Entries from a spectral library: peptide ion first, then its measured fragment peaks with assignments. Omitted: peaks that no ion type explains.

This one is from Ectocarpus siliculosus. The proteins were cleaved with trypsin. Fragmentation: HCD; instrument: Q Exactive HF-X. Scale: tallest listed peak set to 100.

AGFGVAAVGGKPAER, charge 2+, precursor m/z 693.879
714.390/100 (y7), 955.531/84 (y10), 884.497/61 (y9), 813.459/56 (y8), 404.233/45 (a5), 333.155/41 (b4), 120.081/38 (imm. F), 472.252/38 (y4), 175.119/27 (y1), 478.271/26 (y10 2+)
574.299/22 (b7), 432.224/20 (b5), 657.369/19 (y6), 503.261/17 (b6), 546.305/12 (a7), 629.851/10 (y13 2+), 299.172/10 (int. GVAA), 305.161/10 (a4), 228.135/10 (int. GVA), 276.135/9 (b3)
1111.624/8 (y12), 1054.605/8 (y11), 685.367/7 (parent-NH3 2+)
Confidence: 99%